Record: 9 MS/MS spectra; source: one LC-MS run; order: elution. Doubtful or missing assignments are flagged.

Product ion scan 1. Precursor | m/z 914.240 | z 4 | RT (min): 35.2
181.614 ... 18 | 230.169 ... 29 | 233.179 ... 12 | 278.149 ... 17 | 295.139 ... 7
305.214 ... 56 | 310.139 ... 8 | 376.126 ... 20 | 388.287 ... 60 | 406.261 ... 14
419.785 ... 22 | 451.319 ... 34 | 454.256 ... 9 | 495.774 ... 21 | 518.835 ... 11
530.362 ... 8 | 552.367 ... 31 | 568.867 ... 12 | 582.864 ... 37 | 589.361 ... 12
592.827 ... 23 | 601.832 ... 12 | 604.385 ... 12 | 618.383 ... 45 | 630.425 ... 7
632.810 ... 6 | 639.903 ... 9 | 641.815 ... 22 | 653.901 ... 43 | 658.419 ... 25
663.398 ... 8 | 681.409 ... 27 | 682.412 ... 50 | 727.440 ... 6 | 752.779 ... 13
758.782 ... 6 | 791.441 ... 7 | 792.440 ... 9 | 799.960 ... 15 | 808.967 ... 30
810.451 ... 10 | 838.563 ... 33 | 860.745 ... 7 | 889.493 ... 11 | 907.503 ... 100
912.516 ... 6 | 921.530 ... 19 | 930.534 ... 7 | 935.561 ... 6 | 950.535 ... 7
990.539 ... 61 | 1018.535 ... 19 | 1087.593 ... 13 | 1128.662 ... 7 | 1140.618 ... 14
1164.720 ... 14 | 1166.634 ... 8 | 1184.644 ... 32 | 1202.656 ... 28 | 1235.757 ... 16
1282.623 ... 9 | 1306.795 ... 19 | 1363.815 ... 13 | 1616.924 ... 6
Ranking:
#1 [TMTpro]-TK[TMTpro]PTQAAGPSS[Phospho]PQK[TMTpro]PPT[Phospho]PEETK[TMTpro] (prob. 0.85)
#2 [TMTpro]-TK[TMTpro]PTQAAGPS[Phospho]SPQK[TMTpro]PPT[Phospho]PEETK[TMTpro] (prob. 0.10)
The doubt is over which residue is modified.
PTMs: a TMTpro tag on the N-terminus, a TMTpro tag on K2, phosphorylation on S11, a TMTpro tag on K14, phosphorylation on T17 and a TMTpro tag on K22
Calculated mass: 3652.9261 Da
Share of listed intensity explained: 70%
Cleavages seen: 13 of 21
Protein's organism: Homo sapiens
Measured neutral mass: 3652.931 Da
Explained peaks for the leading candidate:
ion	m/z
y1	451.319
y2	552.367
y3	681.409
y4	810.451
y5	907.503
y5²⁺	454.256
y8	1282.623
y8²⁺	641.815
b1	406.261
b2	838.563
b2²⁺	419.785
b4²⁺	518.835
b5	1164.720
b5²⁺	582.864
b6	1235.757
b6²⁺	618.383
b7	1306.795
b7²⁺	653.901
b8	1363.815
b8²⁺	682.412
b14³⁺	791.441
y3-H2O	663.398
y4-H2O	792.440
y5-H2O	889.493
y6-H3PO4	990.539
y6-H3PO4²⁺	495.774
y7-H3PO4	1087.593
y8-H3PO4	1184.644
y8-H3PO4²⁺	592.827
y8-H2O²⁺	632.810
b11-H3PO4	1616.924
b11-H3PO4²⁺	808.967
int PPT[Phospho]	376.126
int K[TMTpro]P	530.362
int PQK[TMTpro]	658.419
intact tag	305.214

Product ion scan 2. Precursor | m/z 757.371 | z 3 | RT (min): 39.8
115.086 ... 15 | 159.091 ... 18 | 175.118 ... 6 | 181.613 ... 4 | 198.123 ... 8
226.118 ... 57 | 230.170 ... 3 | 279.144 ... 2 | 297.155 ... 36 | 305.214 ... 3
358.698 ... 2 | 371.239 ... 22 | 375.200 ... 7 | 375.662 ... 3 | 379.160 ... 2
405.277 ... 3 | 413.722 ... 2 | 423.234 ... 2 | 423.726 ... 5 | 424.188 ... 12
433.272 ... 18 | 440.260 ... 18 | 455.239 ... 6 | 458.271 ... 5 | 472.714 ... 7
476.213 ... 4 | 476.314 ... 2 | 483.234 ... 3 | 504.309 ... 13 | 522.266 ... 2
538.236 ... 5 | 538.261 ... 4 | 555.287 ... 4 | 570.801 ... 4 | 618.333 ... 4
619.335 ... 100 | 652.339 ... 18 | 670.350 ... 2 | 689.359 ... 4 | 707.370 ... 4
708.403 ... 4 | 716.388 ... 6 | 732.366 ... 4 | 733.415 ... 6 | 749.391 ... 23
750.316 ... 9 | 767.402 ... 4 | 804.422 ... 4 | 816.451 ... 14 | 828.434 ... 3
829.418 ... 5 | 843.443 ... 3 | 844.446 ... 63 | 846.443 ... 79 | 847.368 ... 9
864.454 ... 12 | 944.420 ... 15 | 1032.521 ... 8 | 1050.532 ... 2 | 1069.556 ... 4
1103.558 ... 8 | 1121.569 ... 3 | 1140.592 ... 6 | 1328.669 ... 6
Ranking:
#1 [TMTpro]-QADPQPQAWPPPDS[Phospho]PVR (prob. 0.99)
PTMs: a TMTpro tag on the N-terminus and phosphorylation on S14
Calculated mass: 2269.0853 Da
Share of listed intensity explained: 84%
Cleavages seen: 13 of 16
Protein's organism: Homo sapiens
Measured neutral mass: 2269.091 Da
Explained peaks:
ion	m/z
y1	175.118
y3	371.239
y4	538.236
y6	750.316
y6²⁺	375.662
y7	847.368
y7²⁺	424.188
y8	944.420
y8²⁺	472.714
b1	433.272
b2	504.309
b3	619.335
b4	716.388
b5	844.446
b7	1069.556
b8	1140.592
y4-H3PO4	440.260
y5-H3PO4	555.287
y6-H3PO4	652.339
y7-H3PO4	749.391
y7-H3PO4²⁺	375.200
y8-H3PO4	846.443
y8-H3PO4²⁺	423.726
y9-H3PO4	1032.521
y10-H3PO4	1103.558
y12-H3PO4	1328.669
a1	405.277
a2	476.314
a5	816.451
int PQ-CO	198.123
int PQ	226.118
int PQA	297.155
int PQAW	483.234
int PQPQA	522.266
Imm-W	159.091
intact tag	305.214

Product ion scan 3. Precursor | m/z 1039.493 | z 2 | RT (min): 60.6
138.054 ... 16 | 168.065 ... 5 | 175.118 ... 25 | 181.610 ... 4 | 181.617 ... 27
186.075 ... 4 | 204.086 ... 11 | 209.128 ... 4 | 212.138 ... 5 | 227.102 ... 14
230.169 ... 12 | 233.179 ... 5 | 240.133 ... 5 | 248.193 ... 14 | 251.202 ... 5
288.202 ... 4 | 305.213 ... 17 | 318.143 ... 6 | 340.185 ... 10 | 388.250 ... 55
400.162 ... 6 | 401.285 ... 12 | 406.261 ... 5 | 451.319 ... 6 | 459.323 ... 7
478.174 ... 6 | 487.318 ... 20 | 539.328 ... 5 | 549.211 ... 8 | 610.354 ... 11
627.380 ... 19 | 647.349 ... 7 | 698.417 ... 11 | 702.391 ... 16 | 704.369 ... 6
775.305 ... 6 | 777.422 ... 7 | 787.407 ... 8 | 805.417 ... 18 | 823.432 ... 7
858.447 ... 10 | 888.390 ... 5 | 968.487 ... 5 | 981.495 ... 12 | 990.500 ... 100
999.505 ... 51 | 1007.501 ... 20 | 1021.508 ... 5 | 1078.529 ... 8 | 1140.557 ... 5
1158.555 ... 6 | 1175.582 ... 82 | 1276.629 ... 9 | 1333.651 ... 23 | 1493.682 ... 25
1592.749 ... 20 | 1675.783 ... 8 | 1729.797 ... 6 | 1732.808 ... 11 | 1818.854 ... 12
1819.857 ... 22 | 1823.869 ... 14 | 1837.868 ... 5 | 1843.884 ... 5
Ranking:
#1 [TMTpro]-T[Phospho]VC[Carbamidomethyl]GTPGYC[Carbamidomethyl]APEILR (prob. 0.99)
PTMs: a TMTpro tag on the N-terminus, phosphorylation on T1, carbamidomethylation on C3 and carbamidomethylation on C9
Calculated mass: 2076.9698 Da
Share of listed intensity explained: 53%
Cleavages seen: 13 of 14
Protein's organism: Homo sapiens
Measured neutral mass: 2076.971 Da
Explained peaks:
ion	m/z
y1	175.118
y2	288.202
y3	401.285
y5	627.380
y6	698.417
y7	858.447
y8	1021.508
y9	1078.529
y10	1175.582
y11	1276.629
y12	1333.651
y13	1493.682
y14	1592.749
y5-NH3	610.354
y10-NH3	1158.555
b2-H3PO4	487.318
b3-H3PO4	647.349
b4-H3PO4	704.369
b5-H3PO4	805.417
p-H3PO4²⁺	990.500
int PE	227.102
int PGY	318.143
int PEI	340.185
int PGYC[Carbamidomethyl]	478.174
int PGYC[Carbamidomethyl]A	549.211
intact tag	305.213

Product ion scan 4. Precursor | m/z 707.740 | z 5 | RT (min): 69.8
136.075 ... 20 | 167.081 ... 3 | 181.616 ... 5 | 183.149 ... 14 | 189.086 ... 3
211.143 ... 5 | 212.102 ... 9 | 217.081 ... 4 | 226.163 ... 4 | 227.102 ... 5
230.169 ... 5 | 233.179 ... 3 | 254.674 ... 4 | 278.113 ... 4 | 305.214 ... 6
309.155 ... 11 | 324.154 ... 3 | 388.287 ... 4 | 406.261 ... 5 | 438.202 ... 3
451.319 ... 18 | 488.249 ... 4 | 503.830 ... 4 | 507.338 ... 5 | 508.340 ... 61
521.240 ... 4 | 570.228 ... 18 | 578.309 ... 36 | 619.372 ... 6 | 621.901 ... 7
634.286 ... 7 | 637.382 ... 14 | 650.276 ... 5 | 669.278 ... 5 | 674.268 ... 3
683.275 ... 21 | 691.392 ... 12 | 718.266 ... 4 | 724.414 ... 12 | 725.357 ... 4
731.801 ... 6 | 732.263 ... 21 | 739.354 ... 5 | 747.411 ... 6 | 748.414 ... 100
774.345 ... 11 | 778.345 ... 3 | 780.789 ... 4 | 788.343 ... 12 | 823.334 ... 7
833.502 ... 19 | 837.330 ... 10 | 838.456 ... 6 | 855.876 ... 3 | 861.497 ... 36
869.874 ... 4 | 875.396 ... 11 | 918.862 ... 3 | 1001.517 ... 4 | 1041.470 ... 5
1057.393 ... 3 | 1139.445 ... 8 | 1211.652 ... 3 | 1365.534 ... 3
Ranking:
#1 [TMTpro]-TGDLGIPPNPEDRS[Phospho]PS[Phospho]PEPIYNSEGK[TMTpro] (prob. 0.90)
PTMs: a TMTpro tag on the N-terminus, phosphorylation on S14, phosphorylation on S16 and a TMTpro tag on K26
Calculated mass: 3533.6614 Da
Share of listed intensity explained: 65%
Cleavages seen: 12 of 25
Protein's organism: Homo sapiens
Measured neutral mass: 3533.664 Da
Explained peaks:
ion	m/z
y1	451.319
y1²⁺	226.163
y2	508.340
y2²⁺	254.674
y3	637.382
y4	724.414
y5	838.456
y6	1001.517
y8	1211.652
b1	406.261
b3	578.309
b4	691.392
b5	748.414
b6	861.497
y3-H2O	619.372
a6	833.502
int IP-CO	183.149
int SE-CO	189.086
int IP	211.143
int PN	212.102
int SE	217.081
int PE	227.102
int YN	278.113
int PPN	309.155
int PEP	324.154
int PIYN	488.249
int PPNPED	650.276
Imm-Y	136.075
intact tag	305.214

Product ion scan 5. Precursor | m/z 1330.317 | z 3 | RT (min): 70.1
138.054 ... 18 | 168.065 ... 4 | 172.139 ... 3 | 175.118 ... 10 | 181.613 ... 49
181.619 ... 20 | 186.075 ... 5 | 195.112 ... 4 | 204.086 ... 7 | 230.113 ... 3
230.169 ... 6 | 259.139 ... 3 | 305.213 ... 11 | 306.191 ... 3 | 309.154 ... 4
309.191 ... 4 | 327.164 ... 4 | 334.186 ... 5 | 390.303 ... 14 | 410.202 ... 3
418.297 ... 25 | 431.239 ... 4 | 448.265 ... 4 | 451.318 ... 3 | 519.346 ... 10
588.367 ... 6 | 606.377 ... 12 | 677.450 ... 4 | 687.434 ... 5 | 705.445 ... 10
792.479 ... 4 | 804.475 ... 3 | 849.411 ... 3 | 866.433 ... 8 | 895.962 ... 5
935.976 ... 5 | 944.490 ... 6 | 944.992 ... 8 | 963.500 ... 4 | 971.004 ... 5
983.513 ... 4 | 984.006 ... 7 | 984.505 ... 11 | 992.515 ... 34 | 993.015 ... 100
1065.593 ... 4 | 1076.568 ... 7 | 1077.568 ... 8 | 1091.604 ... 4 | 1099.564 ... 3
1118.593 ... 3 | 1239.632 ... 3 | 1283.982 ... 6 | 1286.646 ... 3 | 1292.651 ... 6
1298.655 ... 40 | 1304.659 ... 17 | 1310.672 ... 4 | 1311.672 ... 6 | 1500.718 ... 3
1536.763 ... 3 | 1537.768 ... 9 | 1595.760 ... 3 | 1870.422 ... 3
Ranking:
#1 [TMTpro]-ITSVST[Phospho]GNLC[Carbamidomethyl]TEEQTPPPRPEAYPIPTQTYTR (prob. 0.45)
#2 [TMTpro]-ITSVSTGNLC[Carbamidomethyl]TEEQT[Phospho]PPPRPEAYPIPTQTYTR (prob. 0.30)
#3 [TMTpro]-ITSVSTGNLC[Carbamidomethyl]T[Phospho]EEQTPPPRPEAYPIPTQTYTR (prob. 0.05)
#4 [TMTpro]-ITSVS[Phospho]TGNLC[Carbamidomethyl]TEEQTPPPRPEAYPIPTQTYTR (prob. 0.05)
The doubt is over which residue is modified.
Protein's organism: Homo sapiens
Measured neutral mass: 3987.929 Da
Explained peaks for the leading candidate:
ion	m/z
y1	175.118
y7	866.433
y9	1076.568
y10	1239.632
y11	1310.672
y13	1536.763
y17²⁺	992.515
y22²⁺	1286.646
b1	418.297
b2	519.346
b3	606.377
b4	705.445
b5	792.479
y2-NH3	259.139
y7-NH3	849.411
y11-H2O	1292.651
y17-H2O²⁺	983.513
y17-NH3²⁺	984.006
b3-H2O	588.367
b4-H2O	687.434
b11-H2O	1500.718
a1	390.303
a4	677.450
int QTP-H2O	309.154
int QTP	327.164
int PPPR	448.265
intact tag	305.213
y17-NH3²⁺ 13C	984.505
y9 13C	1077.568
y11 13C	1311.672

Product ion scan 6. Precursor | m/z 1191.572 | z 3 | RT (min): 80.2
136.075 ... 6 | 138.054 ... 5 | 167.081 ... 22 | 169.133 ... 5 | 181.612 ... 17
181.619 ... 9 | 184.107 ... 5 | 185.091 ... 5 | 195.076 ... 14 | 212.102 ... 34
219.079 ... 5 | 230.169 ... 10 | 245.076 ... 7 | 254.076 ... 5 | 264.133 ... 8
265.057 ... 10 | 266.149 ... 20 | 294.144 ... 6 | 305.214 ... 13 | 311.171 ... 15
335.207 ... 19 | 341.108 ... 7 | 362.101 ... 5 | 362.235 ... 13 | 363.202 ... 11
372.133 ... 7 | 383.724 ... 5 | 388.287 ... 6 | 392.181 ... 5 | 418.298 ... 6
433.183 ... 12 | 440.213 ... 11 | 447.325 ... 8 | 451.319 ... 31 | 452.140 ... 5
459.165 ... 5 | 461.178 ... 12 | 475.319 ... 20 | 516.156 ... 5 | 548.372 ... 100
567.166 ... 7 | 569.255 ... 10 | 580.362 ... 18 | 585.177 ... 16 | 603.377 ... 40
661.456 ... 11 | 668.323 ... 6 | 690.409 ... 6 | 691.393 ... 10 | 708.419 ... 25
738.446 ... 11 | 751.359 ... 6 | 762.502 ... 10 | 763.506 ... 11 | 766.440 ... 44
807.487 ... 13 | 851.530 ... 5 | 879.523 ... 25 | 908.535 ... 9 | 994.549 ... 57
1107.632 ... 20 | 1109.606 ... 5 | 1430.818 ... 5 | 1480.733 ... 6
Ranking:
#1 [TMTpro]-GIQYIDLSSDSEDVVS[Phospho]PNC[Carbamidomethyl]SNTVQEK[TMTpro] (prob. 0.40)
#2 [TMTpro]-GIQYIDLSS[Phospho]DSEDVVSPNC[Carbamidomethyl]SNTVQEK[TMTpro] (prob. 0.20)
#3 [TMTpro]-GIQYIDLS[Phospho]SDSEDVVSPNC[Carbamidomethyl]SNTVQEK[TMTpro] (prob. 0.20)
#4 [TMTpro]-GIQYIDLSSDS[Phospho]EDVVSPNC[Carbamidomethyl]SNTVQEK[TMTpro] (prob. 0.15)
The doubt is over which residue is modified.
Protein's organism: Homo sapiens
Measured neutral mass: 3571.694 Da
Explained peaks for the leading candidate:
ion	m/z
y1	451.319
y2	580.362
y3	708.419
y4	807.487
y5	908.535
y7	1109.606
y10	1480.733
b1	362.235
b2	475.319
b3	603.377
b4	766.440
b5	879.523
b6	994.549
b7	1107.632
y3-H2O	690.409
y3-NH3	691.393
a2	447.325
a4	738.446
a5	851.530
int PNC[Carbamidomethyl]	372.133
int YID	392.181
int PNC[Carbamidomethyl]S	459.165
Imm-Y	136.075
intact tag	305.214

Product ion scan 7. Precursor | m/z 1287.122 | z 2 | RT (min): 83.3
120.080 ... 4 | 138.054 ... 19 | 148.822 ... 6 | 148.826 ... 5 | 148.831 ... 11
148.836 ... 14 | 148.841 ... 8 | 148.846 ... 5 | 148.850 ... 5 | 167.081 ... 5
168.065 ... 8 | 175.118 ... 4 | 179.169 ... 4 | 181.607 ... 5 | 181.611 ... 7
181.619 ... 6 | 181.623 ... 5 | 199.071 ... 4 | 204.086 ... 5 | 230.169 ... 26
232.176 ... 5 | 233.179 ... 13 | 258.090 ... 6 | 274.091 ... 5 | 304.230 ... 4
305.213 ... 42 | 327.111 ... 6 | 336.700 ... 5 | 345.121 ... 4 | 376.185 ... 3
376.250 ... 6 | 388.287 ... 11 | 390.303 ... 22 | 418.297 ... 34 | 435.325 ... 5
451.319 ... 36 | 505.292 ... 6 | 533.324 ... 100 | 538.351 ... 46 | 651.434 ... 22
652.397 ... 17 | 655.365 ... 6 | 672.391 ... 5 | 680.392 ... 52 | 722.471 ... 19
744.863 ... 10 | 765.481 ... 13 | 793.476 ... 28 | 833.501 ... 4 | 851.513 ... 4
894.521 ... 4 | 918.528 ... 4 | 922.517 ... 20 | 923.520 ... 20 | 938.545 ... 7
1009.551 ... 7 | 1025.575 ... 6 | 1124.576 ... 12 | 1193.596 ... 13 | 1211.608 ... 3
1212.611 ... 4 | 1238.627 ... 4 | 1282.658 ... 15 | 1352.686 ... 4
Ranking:
#1 [TMTpro]-LDFIESDS[Phospho]PC[Carbamidomethyl]SSEALSK[TMTpro] (prob. 0.99)
PTMs: a TMTpro tag on the N-terminus, phosphorylation on S8, carbamidomethylation on C10 and a TMTpro tag on K17
Calculated mass: 2572.2265 Da
Share of listed intensity explained: 69%
Cleavages seen: 15 of 16
Protein's organism: Homo sapiens
Measured neutral mass: 2572.229 Da
Explained peaks:
ion	m/z
y1	451.319
y2	538.351
y3	651.434
y4	722.471
y5	851.513
y6	938.545
y7	1025.575
y9	1282.658
b1	418.297
b2	533.324
b3	680.392
b4	793.476
b5	922.517
b6	1009.551
b7	1124.576
y5-H2O	833.501
b8-H3PO4	1193.596
a1	390.303
a3	652.397
a4	765.481
a5	894.521
int PC[Carbamidomethyl]	258.090
int PC[Carbamidomethyl]S-H2O	327.111
int PC[Carbamidomethyl]S	345.121
int DFI	376.185
Imm-F	120.080
intact tag	305.213
b5 13C	923.520

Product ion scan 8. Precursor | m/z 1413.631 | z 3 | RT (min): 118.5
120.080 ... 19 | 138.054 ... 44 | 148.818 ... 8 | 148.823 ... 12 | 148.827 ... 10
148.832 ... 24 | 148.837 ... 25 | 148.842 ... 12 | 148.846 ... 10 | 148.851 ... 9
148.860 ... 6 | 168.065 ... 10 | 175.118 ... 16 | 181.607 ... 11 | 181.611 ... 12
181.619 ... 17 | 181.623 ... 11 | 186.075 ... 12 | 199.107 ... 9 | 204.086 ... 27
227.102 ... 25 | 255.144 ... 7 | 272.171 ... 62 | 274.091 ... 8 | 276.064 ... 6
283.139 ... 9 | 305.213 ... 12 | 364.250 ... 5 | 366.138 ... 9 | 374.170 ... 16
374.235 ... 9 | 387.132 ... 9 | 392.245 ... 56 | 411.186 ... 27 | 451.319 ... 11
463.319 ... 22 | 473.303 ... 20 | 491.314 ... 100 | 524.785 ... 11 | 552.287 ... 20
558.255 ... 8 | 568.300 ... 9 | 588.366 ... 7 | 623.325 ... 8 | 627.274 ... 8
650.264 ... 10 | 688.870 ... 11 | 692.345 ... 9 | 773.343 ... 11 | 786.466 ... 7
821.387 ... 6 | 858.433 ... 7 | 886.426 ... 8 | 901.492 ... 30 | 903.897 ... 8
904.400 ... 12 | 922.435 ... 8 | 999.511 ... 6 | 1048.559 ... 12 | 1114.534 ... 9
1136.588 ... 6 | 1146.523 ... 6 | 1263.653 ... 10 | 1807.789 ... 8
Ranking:
#1 [TMTpro]-SVPPTDFSQLIDC[Carbamidomethyl]PEFVPGQAFC[Carbamidomethyl]SHTES[Phospho]APNS[Phospho]PR (prob. 0.35)
#2 [TMTpro]-SVPPTDFSQLIDC[Carbamidomethyl]PEFVPGQAFC[Carbamidomethyl]SHT[Phospho]ESAPNS[Phospho]PR (prob. 0.25)
#3 [TMTpro]-SVPPTDFSQLIDC[Carbamidomethyl]PEFVPGQAFC[Carbamidomethyl]S[Phospho]HTESAPNS[Phospho]PR (prob. 0.25)
The doubt is over which residue is modified.
Protein's organism: Homo sapiens
Measured neutral mass: 4237.871 Da
Explained peaks for the leading candidate:
ion	m/z
y1	175.118
y2	272.171
y5	650.264
b1	392.245
b2	491.314
b3	588.366
b5	786.466
b6	901.492
b7	1048.559
b9	1263.653
y2-NH3	255.144
y5-H3PO4	552.287
y6-H3PO4	623.325
b2-H2O	473.303
a1	364.250
a2	463.319
int PT	199.107
int PE	227.102
int DC[Carbamidomethyl]	276.064
int PGQ	283.139
int PEF	374.170
int C[Carbamidomethyl]PE	387.132
int PPTD	411.186
int PPTDF	558.255
Imm-F	120.080
intact tag	305.213

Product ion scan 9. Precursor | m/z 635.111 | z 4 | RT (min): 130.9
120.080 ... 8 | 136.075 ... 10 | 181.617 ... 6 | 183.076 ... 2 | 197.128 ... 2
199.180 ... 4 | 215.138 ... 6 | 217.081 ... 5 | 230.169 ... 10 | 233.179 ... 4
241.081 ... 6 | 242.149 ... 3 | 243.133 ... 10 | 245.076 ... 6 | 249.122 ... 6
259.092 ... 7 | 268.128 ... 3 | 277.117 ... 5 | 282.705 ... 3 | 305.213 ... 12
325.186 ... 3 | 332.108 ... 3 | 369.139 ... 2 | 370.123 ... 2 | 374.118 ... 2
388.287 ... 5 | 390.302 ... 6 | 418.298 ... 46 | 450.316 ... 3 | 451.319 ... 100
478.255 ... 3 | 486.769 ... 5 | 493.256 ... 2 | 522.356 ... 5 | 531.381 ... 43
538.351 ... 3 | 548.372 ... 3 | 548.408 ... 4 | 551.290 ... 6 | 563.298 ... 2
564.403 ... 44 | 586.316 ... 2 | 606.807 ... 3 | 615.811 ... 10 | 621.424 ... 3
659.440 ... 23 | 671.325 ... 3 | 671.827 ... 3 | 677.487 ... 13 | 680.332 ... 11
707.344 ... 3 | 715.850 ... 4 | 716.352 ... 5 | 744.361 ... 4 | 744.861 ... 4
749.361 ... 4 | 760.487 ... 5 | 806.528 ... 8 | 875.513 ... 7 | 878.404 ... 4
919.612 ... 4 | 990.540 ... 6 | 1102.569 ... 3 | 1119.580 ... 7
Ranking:
#1 [TMTpro]-LLQTDDEEEAGLLELLK[TMTpro] (prob. 0.99)
PTMs: a TMTpro tag on the N-terminus and a TMTpro tag on K17
Calculated mass: 2536.4133 Da
Share of listed intensity explained: 68%
Cleavages seen: 12 of 16
Protein's organism: Homo sapiens
Measured neutral mass: 2536.415 Da
Explained peaks:
ion	m/z
y1	451.319
y2	564.403
y2²⁺	282.705
y3	677.487
y4	806.528
y5	919.612
b1	418.298
b2	531.381
b3	659.440
b4	760.487
b5	875.513
b6	990.540
b7	1119.580
a1	390.302
int LE-CO	215.138
int TD	217.081
int EE-H2O	241.081
int LQ	242.149
int LE	243.133
int DE	245.076
int EE	259.092
int TDD	332.108
int DEE	374.118
intact tag	305.213

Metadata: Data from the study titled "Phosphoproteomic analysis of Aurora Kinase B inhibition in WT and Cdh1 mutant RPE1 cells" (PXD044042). The biological source of the sample is Homo sapiens. Recorded for this sample: strain: RPE1; material: cells; tmt mix: wild type and Cdh1 mutant, barasertib and untreated. enzyme=trypsin. Acquisition details: instrument Orbitrap Eclipse, fragmentation HCD.